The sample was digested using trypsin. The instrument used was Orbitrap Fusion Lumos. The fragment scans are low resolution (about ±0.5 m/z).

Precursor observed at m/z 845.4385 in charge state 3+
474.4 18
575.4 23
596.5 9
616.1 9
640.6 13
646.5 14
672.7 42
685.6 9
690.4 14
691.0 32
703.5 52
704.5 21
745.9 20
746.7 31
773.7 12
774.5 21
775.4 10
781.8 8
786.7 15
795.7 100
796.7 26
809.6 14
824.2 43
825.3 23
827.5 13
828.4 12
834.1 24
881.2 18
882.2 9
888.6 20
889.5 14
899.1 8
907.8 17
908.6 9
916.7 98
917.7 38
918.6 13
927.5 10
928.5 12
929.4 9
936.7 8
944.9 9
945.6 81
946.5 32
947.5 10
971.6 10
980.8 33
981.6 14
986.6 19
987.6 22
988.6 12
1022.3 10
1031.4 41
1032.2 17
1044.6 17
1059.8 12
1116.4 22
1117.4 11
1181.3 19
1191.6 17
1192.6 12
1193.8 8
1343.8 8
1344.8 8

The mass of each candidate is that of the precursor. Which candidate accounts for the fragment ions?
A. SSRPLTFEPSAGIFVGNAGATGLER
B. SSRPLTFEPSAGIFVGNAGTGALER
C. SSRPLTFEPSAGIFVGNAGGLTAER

Which one? A, SSRPLTFEPSAGIFVGNAGATGLER. Matched b and y ions: 24 for A, 21 for B and 20 for C.

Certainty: confident, 99%
Annotated peaks:
mz,ion
795.7,b(15)^2
916.7,b(18)^2
945.6,y(10)
703.5,y(7)
824.2,b(16)^2
672.7,b(13)^2
1031.4,b(21)^2
980.8,b(20)^2
946.5,y(10) 13C
575.4,y(5)
987.6,a(9)
1116.4,b(23)^2
774.5,y(8)
704.5,y(7) 13C
745.9,b(14)^2
888.6,y(9)
474.4,y(4)
881.2,b(17)^2
907.8,b(18)-18^2
1191.6,y(12)
1044.6,y(11)
786.7,b(15)-18^2
889.5,y(9) 13C
646.5,y(6)
1192.6,y(12) 13C
928.5,y(10)-17
1059.8,b(22)^2
775.4,y(8) 13C
1022.3,b(21)-18^2
971.6,b(20)-18^2
927.5,y(10)-18
596.5,y(12)^2
616.1,b(12)^2
929.4,y(10)-17 13C
1343.8,b(13)